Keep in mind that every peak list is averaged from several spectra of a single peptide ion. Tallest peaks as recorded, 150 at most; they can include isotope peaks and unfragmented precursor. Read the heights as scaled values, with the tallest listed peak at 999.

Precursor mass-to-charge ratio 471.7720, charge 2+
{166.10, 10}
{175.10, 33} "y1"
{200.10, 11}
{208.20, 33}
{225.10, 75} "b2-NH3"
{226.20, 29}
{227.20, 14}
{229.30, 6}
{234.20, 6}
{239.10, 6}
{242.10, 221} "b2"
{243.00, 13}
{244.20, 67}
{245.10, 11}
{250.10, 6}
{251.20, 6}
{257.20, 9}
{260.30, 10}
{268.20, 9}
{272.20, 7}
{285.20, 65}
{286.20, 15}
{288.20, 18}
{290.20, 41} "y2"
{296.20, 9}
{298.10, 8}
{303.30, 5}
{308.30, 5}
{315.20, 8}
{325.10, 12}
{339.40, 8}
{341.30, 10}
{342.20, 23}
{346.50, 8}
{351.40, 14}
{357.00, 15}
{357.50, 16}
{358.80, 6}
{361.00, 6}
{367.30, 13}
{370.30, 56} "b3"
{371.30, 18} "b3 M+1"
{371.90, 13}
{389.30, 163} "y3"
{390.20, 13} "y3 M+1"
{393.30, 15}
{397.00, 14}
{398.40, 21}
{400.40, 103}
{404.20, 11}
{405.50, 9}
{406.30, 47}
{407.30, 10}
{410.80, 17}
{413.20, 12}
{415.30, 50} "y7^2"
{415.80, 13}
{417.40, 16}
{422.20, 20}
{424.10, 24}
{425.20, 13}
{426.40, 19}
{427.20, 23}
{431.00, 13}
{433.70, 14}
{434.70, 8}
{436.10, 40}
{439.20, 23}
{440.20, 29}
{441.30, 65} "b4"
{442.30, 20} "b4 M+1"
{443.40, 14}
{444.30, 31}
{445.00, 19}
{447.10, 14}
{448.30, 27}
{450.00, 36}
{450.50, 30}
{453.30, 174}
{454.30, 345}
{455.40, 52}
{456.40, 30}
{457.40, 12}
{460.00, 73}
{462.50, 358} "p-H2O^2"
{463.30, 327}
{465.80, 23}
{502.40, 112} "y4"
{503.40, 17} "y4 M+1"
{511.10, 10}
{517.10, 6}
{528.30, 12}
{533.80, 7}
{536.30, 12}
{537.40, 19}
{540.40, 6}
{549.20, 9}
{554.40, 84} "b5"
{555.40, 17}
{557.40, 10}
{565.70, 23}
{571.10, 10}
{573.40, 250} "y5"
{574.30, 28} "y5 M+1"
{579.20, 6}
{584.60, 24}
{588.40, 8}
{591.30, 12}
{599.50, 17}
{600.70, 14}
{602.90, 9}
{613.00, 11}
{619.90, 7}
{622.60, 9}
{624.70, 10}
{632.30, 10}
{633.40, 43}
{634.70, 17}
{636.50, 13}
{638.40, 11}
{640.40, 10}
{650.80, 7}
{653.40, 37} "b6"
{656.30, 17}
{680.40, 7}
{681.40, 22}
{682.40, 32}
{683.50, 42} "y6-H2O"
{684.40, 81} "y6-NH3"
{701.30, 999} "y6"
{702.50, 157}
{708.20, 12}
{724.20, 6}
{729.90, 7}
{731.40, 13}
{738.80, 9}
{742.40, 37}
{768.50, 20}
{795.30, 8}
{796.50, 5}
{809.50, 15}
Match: LQQAIVDR, probability 99%
Modifications: none
Molecular formula: C40H71N13O13
Monoisotopic mass: 941.5294 Da

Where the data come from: In terms of species, the sample is from Schizosaccharomyces pombe. Ion dissociation was performed by CID. Low-resolution MS/MS; allow 0.5 m/z on fragment masses.